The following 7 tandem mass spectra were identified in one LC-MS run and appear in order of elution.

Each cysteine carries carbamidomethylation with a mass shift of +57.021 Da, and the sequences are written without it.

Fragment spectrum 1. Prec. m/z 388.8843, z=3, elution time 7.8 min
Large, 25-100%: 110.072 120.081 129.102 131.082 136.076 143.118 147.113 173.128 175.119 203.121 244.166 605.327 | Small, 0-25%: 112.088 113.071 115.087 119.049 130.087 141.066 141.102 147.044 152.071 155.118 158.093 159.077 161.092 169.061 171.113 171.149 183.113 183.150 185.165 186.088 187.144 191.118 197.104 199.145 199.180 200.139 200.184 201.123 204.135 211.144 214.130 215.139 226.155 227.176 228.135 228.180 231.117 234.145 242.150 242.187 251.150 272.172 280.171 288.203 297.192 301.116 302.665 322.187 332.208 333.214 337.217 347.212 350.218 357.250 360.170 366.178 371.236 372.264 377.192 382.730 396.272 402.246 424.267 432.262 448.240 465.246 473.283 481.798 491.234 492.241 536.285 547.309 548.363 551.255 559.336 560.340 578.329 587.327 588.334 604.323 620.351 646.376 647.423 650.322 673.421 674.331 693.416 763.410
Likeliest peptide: SANADIHVIPK (prob. 98%)
Molecular formula: C51H85N15O16
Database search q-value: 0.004
Protein match: Pyruvate kinase (LOC100830749, I1I6C4)
Residues: 291-301
Protein's organism: Brachypodium distachyon
Neutral mass: 1163.631 Da
Order not shown by the fragments: S1-A2, N3-I6, H7-V8
Peak identities:
immonium H: 110.072
y1-H2O: 129.102
y1-NH3: 130.087
a2: 131.082
b2-H2O: 141.066
y1: 147.113
b2: 159.077
y2-H2O: 226.155
y2: 244.166
y5^2+: 297.192
internal-NAD: 301.116
internal-IHV: 350.218
y3: 357.250
internal-DIH: 366.178
y7-H2O^2+: 402.246
internal-DIHV: 465.246

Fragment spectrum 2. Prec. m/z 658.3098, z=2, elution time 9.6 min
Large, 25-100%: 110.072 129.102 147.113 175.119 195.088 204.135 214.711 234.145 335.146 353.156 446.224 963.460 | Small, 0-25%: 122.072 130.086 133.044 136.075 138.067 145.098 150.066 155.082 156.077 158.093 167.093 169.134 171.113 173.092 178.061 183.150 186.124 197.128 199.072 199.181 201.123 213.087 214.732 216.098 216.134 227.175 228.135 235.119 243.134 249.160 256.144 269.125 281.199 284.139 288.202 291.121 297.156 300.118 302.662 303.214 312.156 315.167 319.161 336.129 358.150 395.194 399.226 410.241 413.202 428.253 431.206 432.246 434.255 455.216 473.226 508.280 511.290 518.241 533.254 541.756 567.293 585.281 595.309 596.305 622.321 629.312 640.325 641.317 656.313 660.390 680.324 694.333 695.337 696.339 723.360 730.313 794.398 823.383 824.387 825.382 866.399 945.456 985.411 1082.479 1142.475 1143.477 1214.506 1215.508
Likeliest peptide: TNHPWFSPDSK (prob. 99%)
Molecular formula: C60H82N16O18
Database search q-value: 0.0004
Protein match: Dipeptidylpeptidase IV N-terminal domain-containing protein (BRADI_1g02270v3, A0A0Q3GP71)
Residues: 633-643
Protein's organism: Brachypodium distachyon
Neutral mass: 1314.605 Da
Order not shown by the fragments: T1-N2, P8-D9
Peak identities:
immonium H: 110.072
y1-H2O: 129.102
y1-NH3: 130.086
y1: 147.113
b2-NH3: 199.072
b2: 216.098
y2-H2O: 216.134
y2: 234.145
internal-SPD: 300.118
b3-H2O: 335.146
b3-NH3: 336.129
b3: 353.156
internal-PWF: 431.206
y4: 446.224
y8-H2O^2+: 473.226
internal-PWFS: 518.241
y5: 533.254
y9-H2O^2+: 541.756
y6: 680.324
y7: 866.399
y8-H2O: 945.456
y8: 963.460
b9: 1082.479

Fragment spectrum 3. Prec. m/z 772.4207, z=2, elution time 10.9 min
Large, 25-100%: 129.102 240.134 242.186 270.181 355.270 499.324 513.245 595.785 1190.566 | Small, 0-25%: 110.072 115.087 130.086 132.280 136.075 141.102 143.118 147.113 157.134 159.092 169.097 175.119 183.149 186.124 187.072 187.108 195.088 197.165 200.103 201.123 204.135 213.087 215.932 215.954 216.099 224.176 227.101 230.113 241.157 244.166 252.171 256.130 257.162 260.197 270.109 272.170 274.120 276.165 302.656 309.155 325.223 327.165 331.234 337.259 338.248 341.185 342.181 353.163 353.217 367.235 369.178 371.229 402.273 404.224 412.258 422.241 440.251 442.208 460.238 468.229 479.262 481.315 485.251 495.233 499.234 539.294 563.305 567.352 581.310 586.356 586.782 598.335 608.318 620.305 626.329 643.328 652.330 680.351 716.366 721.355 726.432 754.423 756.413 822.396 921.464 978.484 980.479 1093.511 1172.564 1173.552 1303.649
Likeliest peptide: LKLPNGVTTSEQTR (prob. 90%)
Molecular formula: C65H114N20O23
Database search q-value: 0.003
Protein match: Ferredoxin--nitrite reductase, chloroplastic (LOC100834109, I1IEV4)
Residues: 146-159
Protein's organism: Brachypodium distachyon
Neutral mass: 1542.827 Da
Order not shown by the fragments: L1-K2, P4-N5, S10-E11
Peak identities:
y1: 175.119
b2-H2O: 224.176
b2: 242.186
y2: 276.165
b3-H2O: 337.259
b3-NH3: 338.248
b7-NH3^2+: 353.217
b3: 355.270
y3: 404.224
b8^2+: 412.258
y11-NH3^2+: 586.782
y5: 620.305
b12-NH3^2+: 626.329
y12-NH3^2+: 643.328
y6: 721.355
y7: 822.396
y8: 921.464
y9: 978.484
y11-NH3: 1172.564

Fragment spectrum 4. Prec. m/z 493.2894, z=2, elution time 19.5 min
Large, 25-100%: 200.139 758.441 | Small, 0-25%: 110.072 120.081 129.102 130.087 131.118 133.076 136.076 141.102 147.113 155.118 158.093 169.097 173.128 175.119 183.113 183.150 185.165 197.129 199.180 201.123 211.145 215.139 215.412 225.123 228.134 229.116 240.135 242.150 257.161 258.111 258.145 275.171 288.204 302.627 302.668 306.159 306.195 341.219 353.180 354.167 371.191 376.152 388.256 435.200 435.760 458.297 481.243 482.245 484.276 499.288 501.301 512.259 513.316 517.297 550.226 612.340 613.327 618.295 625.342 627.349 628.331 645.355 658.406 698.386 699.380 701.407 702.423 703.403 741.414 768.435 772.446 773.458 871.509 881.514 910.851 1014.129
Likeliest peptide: NILQELQK (prob. 99%)
Molecular formula: C43H76N12O14
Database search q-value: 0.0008
Neutral mass: 984.564 Da
Order not shown by the fragments: N1-I2
Peak identities:
y1-H2O: 129.102
y1-NH3: 130.087
y1: 147.113
a2: 200.139
b2: 228.134
internal-LQ: 242.150
y2-H2O: 257.161
internal-QE: 258.111
y2-NH3: 258.145
y2: 275.171
b3: 341.219
internal-LQE-H2O: 353.180
internal-LQE: 371.191
y3: 388.256
internal-ILQE: 484.276
y4-H2O: 499.288
y4: 517.297
y5-H2O: 627.349
y5-NH3: 628.331
y5: 645.355
y6-NH3: 741.414
y6: 758.441

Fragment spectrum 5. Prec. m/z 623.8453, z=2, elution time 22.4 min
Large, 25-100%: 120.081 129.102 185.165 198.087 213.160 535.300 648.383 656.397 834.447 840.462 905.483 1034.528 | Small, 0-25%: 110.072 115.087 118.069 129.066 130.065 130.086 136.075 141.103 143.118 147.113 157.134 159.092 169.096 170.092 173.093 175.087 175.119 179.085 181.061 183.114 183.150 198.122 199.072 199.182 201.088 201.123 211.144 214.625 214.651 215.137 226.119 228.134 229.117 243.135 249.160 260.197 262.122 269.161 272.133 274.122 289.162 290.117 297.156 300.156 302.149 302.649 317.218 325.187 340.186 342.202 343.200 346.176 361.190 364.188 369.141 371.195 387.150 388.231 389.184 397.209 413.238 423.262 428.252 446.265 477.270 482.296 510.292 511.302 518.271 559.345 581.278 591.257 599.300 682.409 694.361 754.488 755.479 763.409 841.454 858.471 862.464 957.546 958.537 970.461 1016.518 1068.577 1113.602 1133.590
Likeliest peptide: IVEAADIFVGGR (prob. 99%)
Molecular formula: C56H91N15O17
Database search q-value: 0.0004
Protein match: Ferredoxin--nitrite reductase, chloroplastic (LOC100834109, I1IEV4)
Residues: 543-554
Protein's organism: Brachypodium distachyon
Neutral mass: 1245.676 Da
Order not shown by the fragments: none
Peak identities:
immonium F: 120.081
internal-EA-CO: 173.093
y1: 175.119
a2: 185.165
internal-EA: 201.088
internal-VE-CO: 201.123
b2: 213.160
internal-VE: 229.117
y3-NH3: 272.133
y3: 289.162
internal-VEA: 300.156
b3: 342.202
internal-VEAA: 371.195
internal-EAAD: 387.150
y4: 388.231
b4: 413.238
y5-NH3: 518.271
y5: 535.300
b6: 599.300
y6: 648.383
y7: 763.409
y8: 834.447
b8-H2O: 841.454
y9: 905.483
y10-H2O: 1016.518
y10: 1034.528
y11: 1133.590

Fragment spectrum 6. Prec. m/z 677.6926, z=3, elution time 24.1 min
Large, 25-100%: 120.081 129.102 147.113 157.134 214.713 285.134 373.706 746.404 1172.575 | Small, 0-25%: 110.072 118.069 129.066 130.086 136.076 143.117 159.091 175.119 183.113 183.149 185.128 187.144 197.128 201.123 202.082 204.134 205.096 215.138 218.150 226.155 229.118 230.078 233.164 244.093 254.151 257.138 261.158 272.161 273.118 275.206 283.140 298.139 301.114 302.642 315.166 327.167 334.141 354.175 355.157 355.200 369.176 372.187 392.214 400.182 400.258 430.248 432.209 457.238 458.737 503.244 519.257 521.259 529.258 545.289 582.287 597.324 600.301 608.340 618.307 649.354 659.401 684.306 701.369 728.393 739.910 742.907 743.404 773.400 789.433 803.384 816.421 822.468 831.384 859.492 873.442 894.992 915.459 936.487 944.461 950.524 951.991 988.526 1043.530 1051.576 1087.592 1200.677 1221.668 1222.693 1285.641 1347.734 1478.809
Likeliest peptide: AGDGVFHFIVEIPKESSAK (prob. 99%)
Molecular formula: C93H143N23O28
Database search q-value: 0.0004
Protein match: inorganic diphosphatase (LOC100829807, I1IET3)
Residues: 89-107
Protein's organism: Brachypodium distachyon
Neutral mass: 2030.056 Da
Order not shown by the fragments: A1-G2
Peak identities:
immonium H: 110.072
immonium F: 120.081
b2: 129.066
y1-H2O: 129.102
y1-NH3: 130.086
y1: 147.113
y2-NH3: 201.123
y2: 218.150
internal-PK: 226.155
internal-VE: 229.118
internal-GDG: 230.078
internal-FI-CO: 233.164
b3: 244.093
internal-FH-CO: 257.138
internal-FI: 261.158
a4: 273.118
internal-FH: 285.134
b4: 301.114
internal-PKE: 355.200
a5: 372.187
y7^2+: 373.706
y4: 392.214
b5: 400.182
y8^2+: 430.248
internal-KESS: 432.209
y5-H2O: 503.244
y5: 521.259
internal-PKESS: 529.258
internal-FHFI: 545.289
internal-PKESSA: 600.301
y6: 649.354
b7: 684.306
y7-H2O: 728.393
y13^2+: 742.907
y13^2+ 13C: 743.404
y7: 746.404
a8: 803.384
b8: 831.384
y8: 859.492
b9: 944.461
y17^2+: 951.991
y9: 988.526
b10: 1043.530
y10: 1087.592
b11: 1172.575
y11: 1200.677

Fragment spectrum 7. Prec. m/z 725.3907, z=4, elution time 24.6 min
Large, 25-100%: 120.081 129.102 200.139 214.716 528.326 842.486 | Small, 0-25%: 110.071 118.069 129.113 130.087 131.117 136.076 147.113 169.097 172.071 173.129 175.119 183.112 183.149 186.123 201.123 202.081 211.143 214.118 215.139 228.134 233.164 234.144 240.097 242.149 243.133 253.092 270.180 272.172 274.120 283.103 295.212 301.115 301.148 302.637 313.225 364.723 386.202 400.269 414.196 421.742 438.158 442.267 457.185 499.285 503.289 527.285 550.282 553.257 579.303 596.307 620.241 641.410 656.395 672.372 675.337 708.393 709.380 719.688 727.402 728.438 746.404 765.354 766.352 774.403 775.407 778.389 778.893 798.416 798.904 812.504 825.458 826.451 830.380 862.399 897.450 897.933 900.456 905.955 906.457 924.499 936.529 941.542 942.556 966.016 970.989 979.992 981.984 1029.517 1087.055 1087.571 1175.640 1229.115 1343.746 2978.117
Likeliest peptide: AKIEGNLPLYGFHDPASFVNSIQKPR (prob. 99%)
Molecular formula: C133H204N36O37
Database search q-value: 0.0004
Protein match: 6-phosphogluconate dehydrogenase, decarboxylating (LOC100836182, I1H1C2)
Residues: 46-71
Protein's organism: Brachypodium distachyon
Neutral mass: 2897.534 Da
Order not shown by the fragments: A1-K2, N6-L7, P8-L9, G11-F12, H13-D14, P15-A16
Peak identities:
immonium H: 110.071
immonium F: 120.081
immonium R: 129.113
immonium Y: 136.076
internal-PA: 169.097
internal-GN: 172.071
internal-SI-CO: 173.129
y1: 175.119
b2-NH3: 183.112
internal-LP-CO: 183.149
internal-VN-CO: 186.123
b2: 200.139
internal-SI: 201.123
internal-NS: 202.081
internal-LP: 211.143
internal-VN: 214.118
internal-IE-CO: 215.139
internal-NL: 228.134
internal-IQ: 242.149
internal-IE: 243.133
internal-HD: 253.092
y2: 272.172
internal-EGN-H2O: 283.103
b3-H2O: 295.212
internal-EGN: 301.115
internal-VNS: 301.148
b3: 313.225
y6^2+: 364.723
y3: 400.269
internal-IEGN: 414.196
y7^2+: 421.742
b4: 442.267
internal-GFHD: 457.185
b5: 499.285
y4: 528.326
b6-NH3: 596.307
y5: 641.410
y12^2+: 672.372
b7-H2O: 708.393
b7-NH3: 709.380
y6: 728.438
b14^2+: 778.389
b14^2+ 13C: 778.893
y14^2+: 798.416
y7-NH3: 825.458
y7: 842.486
b17-NH3^2+: 897.450
y16^2+: 900.456
b17^2+: 905.955
b17^2+ 13C: 906.457
y8: 941.542
b18-NH3^2+: 970.989
y17^2+: 981.984
y18-H2O^2+: 1029.517
y19^2+: 1087.055
y10: 1175.640
y22^2+: 1229.115
y12: 1343.746

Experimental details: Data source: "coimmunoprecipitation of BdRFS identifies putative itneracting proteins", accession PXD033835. The origin of the sample is Brachypodium distachyon. Peptides were produced with trypsin as the protease. Instrument used: Q Exactive HF. Fragmentation used: HCD.